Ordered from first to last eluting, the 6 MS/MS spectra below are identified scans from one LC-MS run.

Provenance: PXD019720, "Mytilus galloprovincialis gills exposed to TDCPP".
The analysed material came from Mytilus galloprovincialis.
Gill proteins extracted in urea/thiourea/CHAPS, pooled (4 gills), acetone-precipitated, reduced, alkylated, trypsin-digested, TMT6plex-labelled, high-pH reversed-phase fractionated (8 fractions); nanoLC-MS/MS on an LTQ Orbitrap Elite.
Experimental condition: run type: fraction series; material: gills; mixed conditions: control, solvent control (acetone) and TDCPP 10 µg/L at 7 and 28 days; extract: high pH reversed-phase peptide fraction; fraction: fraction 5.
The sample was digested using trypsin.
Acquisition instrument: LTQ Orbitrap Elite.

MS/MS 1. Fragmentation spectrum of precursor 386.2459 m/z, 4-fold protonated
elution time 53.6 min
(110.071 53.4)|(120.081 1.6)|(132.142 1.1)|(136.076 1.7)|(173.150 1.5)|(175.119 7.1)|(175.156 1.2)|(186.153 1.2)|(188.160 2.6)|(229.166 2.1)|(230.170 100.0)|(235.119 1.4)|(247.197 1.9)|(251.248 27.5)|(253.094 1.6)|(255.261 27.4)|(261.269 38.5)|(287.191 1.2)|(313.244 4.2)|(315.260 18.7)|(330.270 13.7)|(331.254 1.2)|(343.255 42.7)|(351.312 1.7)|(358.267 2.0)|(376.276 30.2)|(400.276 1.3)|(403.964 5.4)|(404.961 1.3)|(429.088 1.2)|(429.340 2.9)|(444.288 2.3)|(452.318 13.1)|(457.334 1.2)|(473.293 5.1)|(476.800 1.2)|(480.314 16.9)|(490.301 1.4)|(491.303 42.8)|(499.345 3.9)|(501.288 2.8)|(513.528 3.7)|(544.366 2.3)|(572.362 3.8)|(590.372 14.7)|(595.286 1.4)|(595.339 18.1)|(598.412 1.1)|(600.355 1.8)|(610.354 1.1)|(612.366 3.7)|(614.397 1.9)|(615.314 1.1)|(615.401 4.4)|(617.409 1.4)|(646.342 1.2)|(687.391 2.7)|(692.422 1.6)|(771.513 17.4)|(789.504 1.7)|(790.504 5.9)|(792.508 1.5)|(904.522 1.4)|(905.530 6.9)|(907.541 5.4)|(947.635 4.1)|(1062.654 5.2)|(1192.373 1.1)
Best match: [TMT6plex]-LHDK[TMT6plex]VDK[TMT6plex] - 99%
Labelled peaks: 376.28 [y1], 491.30 [y2], 590.37 [y3], 947.64 [y4], 1062.65 [y5], 600.36 [y6²⁺], 343.26 [b1], 480.31 [b2], 595.34 [b3], 476.80 [b4²⁺], 358.27 [y1-H2O], 473.29 [y2-H2O], 572.36 [y3-H2O], 315.26 [a1], 452.32 [a2], 253.09 [internal-HD], 429.34 [internal-K[TMT6plex]V-CO], 457.33 [internal-K[TMT6plex]V], 610.35 [internal-HDK[TMT6plex]], 687.39 [internal-DK[TMT6plex]VD], 110.07 [imm H], 230.17 [cleaved tag]

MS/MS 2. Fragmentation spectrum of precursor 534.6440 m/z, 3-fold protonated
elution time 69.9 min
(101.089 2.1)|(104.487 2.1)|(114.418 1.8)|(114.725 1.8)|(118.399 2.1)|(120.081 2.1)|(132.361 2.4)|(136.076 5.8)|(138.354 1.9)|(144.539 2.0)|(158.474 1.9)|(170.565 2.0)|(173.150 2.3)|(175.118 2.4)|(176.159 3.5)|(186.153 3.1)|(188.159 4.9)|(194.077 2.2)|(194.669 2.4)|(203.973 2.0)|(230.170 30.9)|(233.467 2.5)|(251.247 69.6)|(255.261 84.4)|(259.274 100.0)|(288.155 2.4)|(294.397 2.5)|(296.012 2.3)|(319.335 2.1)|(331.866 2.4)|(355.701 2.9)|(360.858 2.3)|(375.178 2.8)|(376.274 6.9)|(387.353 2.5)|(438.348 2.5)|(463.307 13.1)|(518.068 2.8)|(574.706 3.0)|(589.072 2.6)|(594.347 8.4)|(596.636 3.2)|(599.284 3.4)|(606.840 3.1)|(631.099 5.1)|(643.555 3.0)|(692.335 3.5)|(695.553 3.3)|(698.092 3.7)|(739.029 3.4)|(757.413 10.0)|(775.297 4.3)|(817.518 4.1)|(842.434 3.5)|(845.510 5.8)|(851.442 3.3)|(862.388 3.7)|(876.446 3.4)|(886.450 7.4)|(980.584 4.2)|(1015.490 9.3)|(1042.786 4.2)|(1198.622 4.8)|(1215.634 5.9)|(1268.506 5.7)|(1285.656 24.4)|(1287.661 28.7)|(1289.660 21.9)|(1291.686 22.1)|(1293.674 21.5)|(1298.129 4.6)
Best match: [TMT6plex]-K[TMT6plex]EEYMSK[TMT6plex] - 90%
Labelled peaks: 376.27 [y1], 463.31 [y2], 594.35 [y3], 757.41 [y4], 886.45 [y5], 1015.49 [y6], 845.51 [b3], 817.52 [a3], 136.08 [imm Y], 230.17 [cleaved tag]

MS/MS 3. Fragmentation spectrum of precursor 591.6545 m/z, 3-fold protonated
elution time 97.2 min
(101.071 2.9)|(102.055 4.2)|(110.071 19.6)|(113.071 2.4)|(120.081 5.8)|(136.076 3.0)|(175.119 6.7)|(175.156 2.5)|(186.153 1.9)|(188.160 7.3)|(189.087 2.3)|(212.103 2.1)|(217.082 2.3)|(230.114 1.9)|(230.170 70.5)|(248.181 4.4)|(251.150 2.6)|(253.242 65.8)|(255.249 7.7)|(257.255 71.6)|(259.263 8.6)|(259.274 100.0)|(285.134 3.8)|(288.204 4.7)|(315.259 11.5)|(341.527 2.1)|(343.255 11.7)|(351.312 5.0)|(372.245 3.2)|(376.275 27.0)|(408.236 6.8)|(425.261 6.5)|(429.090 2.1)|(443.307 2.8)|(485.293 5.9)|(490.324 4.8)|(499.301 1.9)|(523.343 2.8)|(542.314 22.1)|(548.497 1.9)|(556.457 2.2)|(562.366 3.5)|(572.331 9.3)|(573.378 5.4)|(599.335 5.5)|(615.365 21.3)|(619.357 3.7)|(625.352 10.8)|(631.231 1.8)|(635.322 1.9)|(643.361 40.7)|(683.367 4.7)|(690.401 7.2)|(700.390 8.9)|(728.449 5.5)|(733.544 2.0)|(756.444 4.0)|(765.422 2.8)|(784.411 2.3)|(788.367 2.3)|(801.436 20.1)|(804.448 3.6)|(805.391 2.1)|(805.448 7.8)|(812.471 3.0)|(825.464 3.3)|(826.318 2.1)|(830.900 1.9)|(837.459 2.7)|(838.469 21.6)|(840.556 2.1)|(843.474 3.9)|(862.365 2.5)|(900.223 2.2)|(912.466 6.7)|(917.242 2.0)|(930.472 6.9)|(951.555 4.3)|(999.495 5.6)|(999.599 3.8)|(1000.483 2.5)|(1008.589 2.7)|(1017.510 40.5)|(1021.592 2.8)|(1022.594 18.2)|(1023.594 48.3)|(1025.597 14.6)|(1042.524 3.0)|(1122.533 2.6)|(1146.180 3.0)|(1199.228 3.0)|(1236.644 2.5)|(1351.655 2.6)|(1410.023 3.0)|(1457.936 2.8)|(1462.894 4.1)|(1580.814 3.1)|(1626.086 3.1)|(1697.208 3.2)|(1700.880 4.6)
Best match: [TMT6plex]-GPTGTISETQFHLR - 99%
Labelled peaks: 175.12 [y1], 288.20 [y2], 425.26 [y3], 572.33 [y4], 700.39 [y5], 801.44 [y6], 930.47 [y7], 1017.51 [y8], 485.29 [b3], 542.31 [b4], 643.36 [b5], 756.44 [b6], 843.47 [b7], 408.24 [y3-NH3], 683.37 [y5-NH3], 784.41 [y6-NH3], 912.47 [y7-H2O], 999.50 [y8-H2O], 1000.48 [y8-NH3], 625.35 [b5-H2O], 825.46 [b7-H2O], 1580.81 [b13-H2O], 615.37 [a5], 728.45 [a6], 101.07 [imm Q], 102.06 [imm E], 110.07 [imm H], 120.08 [imm F], 230.17 [cleaved tag]

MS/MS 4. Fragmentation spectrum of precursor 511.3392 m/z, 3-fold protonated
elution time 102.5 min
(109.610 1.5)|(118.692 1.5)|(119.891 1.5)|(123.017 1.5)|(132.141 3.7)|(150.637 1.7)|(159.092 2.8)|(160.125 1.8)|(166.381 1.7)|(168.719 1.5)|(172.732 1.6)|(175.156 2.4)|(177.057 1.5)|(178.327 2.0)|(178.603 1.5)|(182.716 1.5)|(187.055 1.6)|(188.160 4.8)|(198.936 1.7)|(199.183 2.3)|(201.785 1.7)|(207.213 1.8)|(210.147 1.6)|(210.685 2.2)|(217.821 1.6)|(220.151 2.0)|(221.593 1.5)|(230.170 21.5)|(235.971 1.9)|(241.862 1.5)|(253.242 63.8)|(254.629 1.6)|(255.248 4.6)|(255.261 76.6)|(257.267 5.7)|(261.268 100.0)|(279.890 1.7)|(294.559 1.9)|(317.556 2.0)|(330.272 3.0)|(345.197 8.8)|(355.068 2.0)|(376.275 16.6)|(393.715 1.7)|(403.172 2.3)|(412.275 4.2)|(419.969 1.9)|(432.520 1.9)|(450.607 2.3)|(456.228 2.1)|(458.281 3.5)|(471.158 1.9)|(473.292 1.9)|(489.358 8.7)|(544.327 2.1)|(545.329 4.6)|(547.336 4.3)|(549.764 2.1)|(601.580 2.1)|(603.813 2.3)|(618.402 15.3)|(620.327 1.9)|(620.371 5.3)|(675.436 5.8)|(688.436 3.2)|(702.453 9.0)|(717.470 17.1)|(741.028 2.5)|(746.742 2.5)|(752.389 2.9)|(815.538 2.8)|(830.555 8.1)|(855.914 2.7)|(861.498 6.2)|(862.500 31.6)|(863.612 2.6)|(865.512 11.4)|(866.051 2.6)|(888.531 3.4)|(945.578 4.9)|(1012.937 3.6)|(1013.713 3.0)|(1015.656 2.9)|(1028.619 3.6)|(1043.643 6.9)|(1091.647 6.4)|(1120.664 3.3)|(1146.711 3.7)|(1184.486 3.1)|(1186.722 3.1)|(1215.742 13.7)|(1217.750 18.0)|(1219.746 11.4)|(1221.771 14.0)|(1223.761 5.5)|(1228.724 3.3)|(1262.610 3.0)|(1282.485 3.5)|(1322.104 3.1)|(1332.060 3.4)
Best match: [TMT6plex]-K[TMT6plex]DIVELK[TMT6plex] - 90%
Labelled peaks: 376.28 [y1], 489.36 [y2], 618.40 [y3], 717.47 [y4], 830.56 [y5], 945.58 [y6], 473.29 [y6²⁺], 702.45 [b2], 815.54 [b3], 1043.64 [b5], 1015.66 [a5], 230.17 [cleaved tag]

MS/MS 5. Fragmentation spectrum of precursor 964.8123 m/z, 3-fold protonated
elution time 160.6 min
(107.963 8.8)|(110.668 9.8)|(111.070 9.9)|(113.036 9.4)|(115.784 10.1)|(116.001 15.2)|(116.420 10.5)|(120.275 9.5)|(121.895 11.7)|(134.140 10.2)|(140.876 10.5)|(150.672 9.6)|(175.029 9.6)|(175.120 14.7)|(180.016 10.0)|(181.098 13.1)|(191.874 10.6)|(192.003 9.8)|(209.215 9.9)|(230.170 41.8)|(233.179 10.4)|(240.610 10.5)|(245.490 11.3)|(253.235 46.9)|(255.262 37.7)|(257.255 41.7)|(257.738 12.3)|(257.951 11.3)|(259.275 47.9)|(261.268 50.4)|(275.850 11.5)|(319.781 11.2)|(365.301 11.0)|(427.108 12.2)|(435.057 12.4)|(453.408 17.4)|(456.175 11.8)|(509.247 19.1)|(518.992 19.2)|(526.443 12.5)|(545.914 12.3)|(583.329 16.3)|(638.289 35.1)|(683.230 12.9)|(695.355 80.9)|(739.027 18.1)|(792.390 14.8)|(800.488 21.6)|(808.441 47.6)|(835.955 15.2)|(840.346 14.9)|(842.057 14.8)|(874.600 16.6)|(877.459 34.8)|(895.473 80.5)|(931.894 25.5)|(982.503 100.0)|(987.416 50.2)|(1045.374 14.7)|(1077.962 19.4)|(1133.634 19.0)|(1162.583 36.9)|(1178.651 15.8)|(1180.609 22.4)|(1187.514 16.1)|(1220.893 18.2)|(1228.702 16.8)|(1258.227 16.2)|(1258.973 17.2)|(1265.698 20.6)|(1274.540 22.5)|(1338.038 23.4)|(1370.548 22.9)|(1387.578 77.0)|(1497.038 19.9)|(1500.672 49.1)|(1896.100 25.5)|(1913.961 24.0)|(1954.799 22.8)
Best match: [TMT6plex]-YSGGTLSSPTLVINSAQFSDEGNYR - 99%
Labelled peaks: 175.12 [y1], 509.25 [y4], 638.29 [y5], 840.35 [y7], 987.42 [y8], 1387.58 [y12], 1500.67 [y13], 695.36 [b5], 808.44 [b6], 895.47 [b7], 982.50 [b8], 1180.61 [b10], 877.46 [b7-H2O], 230.17 [cleaved tag]

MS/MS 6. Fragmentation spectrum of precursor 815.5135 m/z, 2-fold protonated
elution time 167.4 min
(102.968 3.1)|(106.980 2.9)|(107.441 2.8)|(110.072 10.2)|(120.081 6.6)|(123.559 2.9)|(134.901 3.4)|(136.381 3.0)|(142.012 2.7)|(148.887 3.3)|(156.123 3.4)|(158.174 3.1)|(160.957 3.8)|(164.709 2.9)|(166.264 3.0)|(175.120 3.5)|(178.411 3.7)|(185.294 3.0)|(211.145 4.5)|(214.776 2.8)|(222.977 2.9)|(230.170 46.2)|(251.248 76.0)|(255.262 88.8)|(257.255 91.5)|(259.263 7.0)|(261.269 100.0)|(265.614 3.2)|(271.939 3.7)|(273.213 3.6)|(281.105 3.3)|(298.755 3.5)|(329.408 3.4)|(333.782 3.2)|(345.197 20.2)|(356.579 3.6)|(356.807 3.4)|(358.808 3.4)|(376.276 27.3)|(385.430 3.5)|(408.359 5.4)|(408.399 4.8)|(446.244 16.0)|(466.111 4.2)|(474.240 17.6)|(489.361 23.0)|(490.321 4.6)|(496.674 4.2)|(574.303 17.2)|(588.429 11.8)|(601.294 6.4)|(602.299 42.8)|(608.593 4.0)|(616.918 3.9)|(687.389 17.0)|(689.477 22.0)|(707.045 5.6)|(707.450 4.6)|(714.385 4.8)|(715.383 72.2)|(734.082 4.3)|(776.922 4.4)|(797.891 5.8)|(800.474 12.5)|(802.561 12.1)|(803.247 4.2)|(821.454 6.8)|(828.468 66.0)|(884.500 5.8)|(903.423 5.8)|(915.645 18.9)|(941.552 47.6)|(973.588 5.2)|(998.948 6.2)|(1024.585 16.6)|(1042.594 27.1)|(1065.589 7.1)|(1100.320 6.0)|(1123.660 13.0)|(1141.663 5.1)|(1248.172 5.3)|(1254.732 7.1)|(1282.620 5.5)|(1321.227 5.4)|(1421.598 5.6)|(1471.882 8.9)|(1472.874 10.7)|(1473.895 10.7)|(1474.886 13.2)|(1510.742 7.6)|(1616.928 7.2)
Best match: [TMT6plex]-DEQLLITVIK[TMT6plex] - 99%
Labelled peaks: 376.28 [y1], 489.36 [y2], 588.43 [y3], 689.48 [y4], 802.56 [y5], 915.65 [y6], 345.20 [b1], 474.24 [b2], 602.30 [b3], 715.38 [b4], 828.47 [b5], 941.55 [b6], 1042.59 [b7], 1141.66 [b8], 1024.59 [b7-H2O], 1123.66 [b8-H2O], 446.24 [a2], 574.30 [a3], 687.39 [a4], 800.47 [a5], 230.17 [cleaved tag]